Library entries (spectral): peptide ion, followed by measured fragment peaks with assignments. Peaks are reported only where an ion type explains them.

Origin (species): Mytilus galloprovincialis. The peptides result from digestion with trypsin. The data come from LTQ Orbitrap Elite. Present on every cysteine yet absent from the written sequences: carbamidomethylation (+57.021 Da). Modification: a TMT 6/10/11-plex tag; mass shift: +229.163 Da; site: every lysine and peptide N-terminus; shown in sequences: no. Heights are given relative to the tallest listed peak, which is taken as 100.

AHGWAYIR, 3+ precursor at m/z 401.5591
110.071  62 [Imm-H]
112.088  3 [Imm-R-NH3]
136.076  24 [Imm-Y]
158.092  8 [y1-NH3]
159.092  100 [Imm-W]
175.119  43 [y1]
195.089  3 [int. HG]
207.113  15 [int. AY-CO]
216.114  14 [int. GW-CO]
219.638  4 [b2²⁺]
230.171  60 [cleaved tag]
235.108  11 [int. AY]
244.108  11 [int. GW]
249.160  18 [int. YI-CO]
258.125  6 [int. WA]
271.177  28 [y2-NH3]
273.213  34 [a1]
277.156  3 [int. YI]
288.204  12 [y2]
301.208  71 [b1]
315.145  7 [int. GWA]
410.272  26 [a2]
434.241  7 [y3-NH3]
438.267  26 [b2]
451.268  34 [y3]
467.294  5 [a3]
495.288  43 [b3]
505.278  6 [y4-NH3]
522.305  90 [y4]
708.383  16 [y5]
752.406  3 [b5]
765.406  23 [y6]
Estimated probability: 0.99

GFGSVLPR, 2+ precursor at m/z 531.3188
112.086  5 [Imm-R-NH3]
120.080  8 [Imm-F]
158.092  6 [y1-NH3]
175.118  25 [y1]
230.169  47 [cleaved tag]
255.144  46 [y2-NH3]
259.196  4 [a1]
272.171  23 [y2]
287.191  8 [b1]
368.227  12 [y3-NH3]
385.253  9 [y3]
406.264  4 [a2]
434.257  4 [b2]
491.281  10 [b3]
550.318  15 [a4]
560.302  14 [b4-H2O]
578.312  100 [b4]
628.376  13 [y6]
649.385  50 [a5]
659.369  10 [b5-H2O]
677.380  73 [b5]
762.469  8 [a6]
775.443  8 [y7]
790.466  35 [b6]
Estimated probability: 0.99

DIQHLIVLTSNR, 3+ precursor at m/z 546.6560
110.071  100 [Imm-H]
175.119  18 [y1]
230.171  24 [cleaved tag]
345.199  8 [b1]
393.236  7 [y7-NH3²⁺]
430.289  14 [a2]
458.284  17 [b2]
477.247  8 [y4]
558.346  9 [a3]
573.301  7 [y5-NH3]
586.340  86 [b3]
590.326  19 [y5]
689.396  21 [y6]
695.403  9 [a4]
723.405  17 [b4]
802.481  36 [y7]
Estimated probability: 0.99